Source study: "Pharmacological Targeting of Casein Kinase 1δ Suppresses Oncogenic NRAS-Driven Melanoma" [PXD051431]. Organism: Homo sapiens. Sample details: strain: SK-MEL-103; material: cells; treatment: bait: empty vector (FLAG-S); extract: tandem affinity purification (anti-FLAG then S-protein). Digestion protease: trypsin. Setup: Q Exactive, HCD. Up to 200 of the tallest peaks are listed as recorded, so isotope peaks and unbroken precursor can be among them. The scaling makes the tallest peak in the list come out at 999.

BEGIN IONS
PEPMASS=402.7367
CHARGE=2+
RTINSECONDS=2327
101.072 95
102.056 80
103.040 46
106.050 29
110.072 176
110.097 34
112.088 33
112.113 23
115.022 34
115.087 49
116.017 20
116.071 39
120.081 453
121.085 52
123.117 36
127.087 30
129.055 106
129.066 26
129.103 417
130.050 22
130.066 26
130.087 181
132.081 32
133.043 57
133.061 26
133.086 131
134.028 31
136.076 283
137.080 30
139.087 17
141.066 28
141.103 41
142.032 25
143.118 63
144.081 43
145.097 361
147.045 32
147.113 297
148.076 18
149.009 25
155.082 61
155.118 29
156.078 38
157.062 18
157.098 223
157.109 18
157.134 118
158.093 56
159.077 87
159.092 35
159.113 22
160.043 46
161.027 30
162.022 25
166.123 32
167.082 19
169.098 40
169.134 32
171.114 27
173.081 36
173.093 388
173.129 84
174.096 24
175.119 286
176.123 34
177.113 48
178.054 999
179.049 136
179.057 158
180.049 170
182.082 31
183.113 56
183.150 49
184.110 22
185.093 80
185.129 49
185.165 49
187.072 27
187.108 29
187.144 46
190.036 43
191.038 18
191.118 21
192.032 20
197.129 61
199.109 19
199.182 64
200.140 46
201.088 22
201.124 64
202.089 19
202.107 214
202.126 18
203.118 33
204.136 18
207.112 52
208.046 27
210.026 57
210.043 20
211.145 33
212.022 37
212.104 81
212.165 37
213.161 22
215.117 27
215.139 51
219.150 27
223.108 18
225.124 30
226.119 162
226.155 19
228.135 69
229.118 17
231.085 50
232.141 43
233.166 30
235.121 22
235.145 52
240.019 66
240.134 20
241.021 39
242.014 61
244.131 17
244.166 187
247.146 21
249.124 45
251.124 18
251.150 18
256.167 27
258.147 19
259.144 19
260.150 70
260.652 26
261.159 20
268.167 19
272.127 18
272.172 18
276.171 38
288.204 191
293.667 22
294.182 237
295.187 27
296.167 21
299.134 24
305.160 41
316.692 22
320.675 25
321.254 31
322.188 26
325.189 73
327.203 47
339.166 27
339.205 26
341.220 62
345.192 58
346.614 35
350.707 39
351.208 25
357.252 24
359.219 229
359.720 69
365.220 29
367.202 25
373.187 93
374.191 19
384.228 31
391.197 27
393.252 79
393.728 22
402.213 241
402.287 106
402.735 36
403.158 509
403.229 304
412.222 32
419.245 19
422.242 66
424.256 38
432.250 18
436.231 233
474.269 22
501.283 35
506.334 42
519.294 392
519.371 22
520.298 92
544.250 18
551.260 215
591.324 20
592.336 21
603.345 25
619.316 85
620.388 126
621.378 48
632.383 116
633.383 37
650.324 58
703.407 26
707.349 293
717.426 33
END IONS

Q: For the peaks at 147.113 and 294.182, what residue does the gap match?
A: Gap: 147.069 | Match: phenylalanine (F) | Residue mass: 147.068

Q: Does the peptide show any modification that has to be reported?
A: None to report.

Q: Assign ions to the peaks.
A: 120.081 F immonium | 121.085 F immonium 13C | 129.103 y1-H2O | 130.087 y1-NH3 | 145.097 a2 | 147.113 y1 | 155.082 b2-H2O | 173.093 b2 | 174.096 b2 13C | 226.119 int. PGA | 260.150 y5(2+) | 260.652 y5(2+) 13C | 268.167 b3-H2O | 276.171 y2-H2O | 294.182 y2 | 295.187 y2 13C | 316.692 y6(2+) | 339.205 int. ALPG | 365.220 y3 | 373.187 int. PGAF | 374.191 int. PGAF 13C | 393.728 precursor-H2O(2+) | 402.735 precursor(2+) | 422.242 y4 | 519.294 y5 | 520.298 y5 13C | 632.383 y6 | 633.383 y6 13C

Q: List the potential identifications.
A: TALPGAFK - near certain

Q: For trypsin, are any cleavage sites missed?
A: The peptide contains none.

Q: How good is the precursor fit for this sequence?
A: Calculation gives m/z 402.7343, hence an error of +5.8 ppm.

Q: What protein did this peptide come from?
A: Myosin-9 (MYH9, P35579), residues 630 to 637.